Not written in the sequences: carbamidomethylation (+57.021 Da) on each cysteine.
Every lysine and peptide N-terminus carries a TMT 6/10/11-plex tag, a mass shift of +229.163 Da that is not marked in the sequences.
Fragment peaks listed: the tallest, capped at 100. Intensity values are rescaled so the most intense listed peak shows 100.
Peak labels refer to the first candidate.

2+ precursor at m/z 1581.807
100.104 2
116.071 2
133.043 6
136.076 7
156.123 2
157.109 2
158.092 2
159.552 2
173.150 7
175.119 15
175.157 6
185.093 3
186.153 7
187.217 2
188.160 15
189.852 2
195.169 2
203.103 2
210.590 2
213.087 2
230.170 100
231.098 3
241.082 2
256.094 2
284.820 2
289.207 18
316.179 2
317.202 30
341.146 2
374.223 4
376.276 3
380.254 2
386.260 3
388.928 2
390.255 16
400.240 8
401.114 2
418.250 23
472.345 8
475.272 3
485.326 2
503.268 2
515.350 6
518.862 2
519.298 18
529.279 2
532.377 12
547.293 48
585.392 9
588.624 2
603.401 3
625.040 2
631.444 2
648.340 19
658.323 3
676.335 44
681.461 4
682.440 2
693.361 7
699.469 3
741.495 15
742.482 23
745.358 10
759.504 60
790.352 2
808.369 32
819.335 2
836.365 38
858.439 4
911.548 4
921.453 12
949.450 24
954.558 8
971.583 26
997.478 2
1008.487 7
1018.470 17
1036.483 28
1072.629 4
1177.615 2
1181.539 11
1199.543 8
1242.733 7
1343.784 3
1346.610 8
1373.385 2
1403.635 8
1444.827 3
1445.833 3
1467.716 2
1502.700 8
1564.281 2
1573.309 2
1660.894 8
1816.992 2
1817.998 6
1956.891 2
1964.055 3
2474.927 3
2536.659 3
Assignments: y1 = 175.119, y2 = 532.377, y3 = 631.444, y4 = 759.504, y6 = 971.583, y7 = 1072.629, y9 = 1242.733, y10 = 1343.784, y11 = 1444.827, y13 = 1660.894, y15 = 1816.992, y16 = 1964.055, b1 = 317.202, b2 = 418.250, b3 = 547.293, b4 = 676.335, b5 = 836.365, b6 = 949.450, b7 = 1036.483, b8 = 1199.543, b9 = 1346.610, b10 = 1403.635, b11 = 1502.700, y1-H2O = 157.109, y1-NH3 = 158.092, y2-NH3 = 515.350, y4-H2O = 741.495, y4-NH3 = 742.482, y6-NH3 = 954.558, b2-H2O = 400.240, b3-H2O = 529.279, b4-H2O = 658.323, b7-H2O = 1018.470, b8-H2O = 1181.539, a1 = 289.207, a2 = 390.255, a3 = 519.298, a4 = 648.340, a5 = 808.369, a6 = 921.453, a7 = 1008.487, int. PD-CO = 185.093, int. TT = 203.103, int. PD = 213.087, int. TE = 231.098, int. PDQ = 341.146, int. QVK = 585.392, immonium C(cam) = 133.043, immonium Y = 136.076, tag ion = 230.170, y11 isotope = 1445.833
ID: STEECLSYFGVSETTGLTPDQVKR
Certainty: high, 99%
Modified residues: only the fixed ones
Chemical formula: C131[13C]8H222N32[15N]2O47S
Share of listed intensity explained: 82%
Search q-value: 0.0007
Source protein: Sarcoplasmic/endoplasmic reticulum calcium ATPase 1 (Atp2a1, Q8R429)
Organism: Mus musculus
Precursor neutral mass: 3161.599 Da

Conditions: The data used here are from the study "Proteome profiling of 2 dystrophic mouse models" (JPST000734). Sample species: Mus musculus. Sample details: strain: C57BL/6 background; material: tibialis anterior muscle; health: mixed: healthy and Duchenne muscular dystrophy models; multiplexed genotypes: wild type, mdx, mdx52 (3 mice each); fraction: IEF fraction 39. Digest: trypsin. These are HCD spectra acquired on Q Exactive.